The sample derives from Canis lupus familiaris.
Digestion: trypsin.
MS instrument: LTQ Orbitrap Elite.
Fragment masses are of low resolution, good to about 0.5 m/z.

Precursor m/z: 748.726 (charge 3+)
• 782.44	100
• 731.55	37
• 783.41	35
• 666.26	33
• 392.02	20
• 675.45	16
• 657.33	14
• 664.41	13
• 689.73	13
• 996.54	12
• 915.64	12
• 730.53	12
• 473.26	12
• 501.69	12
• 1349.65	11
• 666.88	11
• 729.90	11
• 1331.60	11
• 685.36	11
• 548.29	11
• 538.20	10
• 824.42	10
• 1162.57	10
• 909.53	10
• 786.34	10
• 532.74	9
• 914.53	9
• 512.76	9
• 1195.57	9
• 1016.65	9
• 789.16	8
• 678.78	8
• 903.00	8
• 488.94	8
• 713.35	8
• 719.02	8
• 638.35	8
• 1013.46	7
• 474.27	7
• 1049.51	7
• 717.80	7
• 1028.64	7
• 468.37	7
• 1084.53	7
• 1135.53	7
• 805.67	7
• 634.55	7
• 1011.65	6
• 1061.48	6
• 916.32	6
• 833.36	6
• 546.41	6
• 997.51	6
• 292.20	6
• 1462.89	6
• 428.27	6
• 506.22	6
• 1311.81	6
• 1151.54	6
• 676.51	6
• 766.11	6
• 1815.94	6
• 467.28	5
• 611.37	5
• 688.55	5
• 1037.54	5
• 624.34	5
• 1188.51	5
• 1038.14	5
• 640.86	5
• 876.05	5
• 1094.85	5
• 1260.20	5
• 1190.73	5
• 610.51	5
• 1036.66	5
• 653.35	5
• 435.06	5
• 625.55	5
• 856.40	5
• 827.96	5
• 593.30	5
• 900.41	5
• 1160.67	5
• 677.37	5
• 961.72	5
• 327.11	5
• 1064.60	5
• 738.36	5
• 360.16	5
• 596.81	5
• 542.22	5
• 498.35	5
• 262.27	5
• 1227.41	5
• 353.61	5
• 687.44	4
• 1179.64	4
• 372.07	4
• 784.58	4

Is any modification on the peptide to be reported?
None.

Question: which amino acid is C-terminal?
Lysine, K.

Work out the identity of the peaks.
473.26 (y4) | 685.36 (y6) | 782.44 (y7) | 392.02 (y7(2+)) | 996.54 (y9) | 729.90 (y13(2+)) | 915.64 (y16(2+)) | 1037.54 (y18(2+)) | 786.34 (b7) | 1135.53 (b10) | 1349.65 (b12) | 675.45 (b12(2+)) | 731.55 (b13(2+)) | 1049.51 (b19(2+)) | 1061.48 (b9-NH3) | 1331.60 (b12-H2O) | 666.26 (b12-H2O(2+)) | 783.41 (y7 isotope) | 997.51 (y9 isotope)

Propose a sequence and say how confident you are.
AVDEKGWEYGITIPPDTKPK
Probability: 0.99

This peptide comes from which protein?
Myoferlin (MYOF, A0A8C0N0J5), residues 974 to 993.

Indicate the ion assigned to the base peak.
The signal at m/z 782.44 is annotated y7: the last 7 residues (PPDTKPK), charge 1+.

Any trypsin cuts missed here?
No cut occurred after K5, so the count is 1.

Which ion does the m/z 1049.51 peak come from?
Peak m/z 1049.51 -> b19(2+): the first 19 residues (AVDEKGWEYGITIPPDTKP), charge 2+.